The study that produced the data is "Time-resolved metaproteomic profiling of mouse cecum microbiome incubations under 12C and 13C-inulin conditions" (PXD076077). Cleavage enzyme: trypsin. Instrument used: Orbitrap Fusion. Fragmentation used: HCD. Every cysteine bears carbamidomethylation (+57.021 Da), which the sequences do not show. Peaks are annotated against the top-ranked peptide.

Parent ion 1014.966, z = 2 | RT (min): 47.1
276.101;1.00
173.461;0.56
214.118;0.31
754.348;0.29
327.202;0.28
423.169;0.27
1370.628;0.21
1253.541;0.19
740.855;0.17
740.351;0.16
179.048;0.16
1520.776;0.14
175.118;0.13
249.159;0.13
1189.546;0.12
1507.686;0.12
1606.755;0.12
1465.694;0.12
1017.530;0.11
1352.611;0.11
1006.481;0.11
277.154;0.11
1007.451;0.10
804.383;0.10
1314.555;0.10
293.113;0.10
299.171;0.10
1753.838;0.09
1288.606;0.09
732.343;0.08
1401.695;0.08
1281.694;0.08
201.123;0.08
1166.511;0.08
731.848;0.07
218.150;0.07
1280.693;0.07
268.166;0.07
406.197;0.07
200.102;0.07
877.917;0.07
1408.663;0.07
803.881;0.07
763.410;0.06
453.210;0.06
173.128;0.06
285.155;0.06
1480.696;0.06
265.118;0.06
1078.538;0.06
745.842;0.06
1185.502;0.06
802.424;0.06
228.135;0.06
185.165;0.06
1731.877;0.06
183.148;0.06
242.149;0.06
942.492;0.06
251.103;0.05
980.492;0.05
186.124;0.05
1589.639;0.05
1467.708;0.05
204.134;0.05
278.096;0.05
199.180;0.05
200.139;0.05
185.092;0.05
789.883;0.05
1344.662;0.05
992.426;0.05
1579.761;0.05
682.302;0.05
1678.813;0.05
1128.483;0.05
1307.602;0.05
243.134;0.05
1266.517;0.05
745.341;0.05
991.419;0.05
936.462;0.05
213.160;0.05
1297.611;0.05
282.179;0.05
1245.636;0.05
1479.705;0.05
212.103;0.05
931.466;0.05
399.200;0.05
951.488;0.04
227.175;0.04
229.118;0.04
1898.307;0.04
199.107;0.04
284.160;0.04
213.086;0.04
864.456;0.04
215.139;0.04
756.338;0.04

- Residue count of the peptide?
  18 residues in total.

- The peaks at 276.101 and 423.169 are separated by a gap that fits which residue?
  The distance between the peaks is 147.068, which fits the residue mass of phenylalanine (F), 147.068.

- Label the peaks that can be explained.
  179.048 = y1+; 186.124 = a2+; 214.118 = b2+; 276.101 = y2+; 327.202 = b3+; 423.169 = y3+; 745.341 = b14-H2O++; 745.842 = b14-NH3++; 754.348 = b14++; 763.410 = b7+; 803.881 = b15++; 804.383 = b15++ 13C; 864.456 = b8+; 1266.517 = y11+; 1352.611 = b13-H2O+; 1370.628 = b13+; 1507.686 = b14+; 1589.639 = y14+; 1606.755 = b15+; 1753.838 = b16+

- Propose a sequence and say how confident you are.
  - VNLIGEHTDYNGGHVFPC [near certain, 99%]

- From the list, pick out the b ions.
  b2, b3, b7, b8, b13, b14, b15 and b16.

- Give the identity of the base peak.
  m/z: 276.101 | Ion: y2+ | Description: the last 2 residues (PC), charge 1+

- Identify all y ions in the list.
  y1, y2, y3, y11 and y14.

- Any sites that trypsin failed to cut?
  It has none.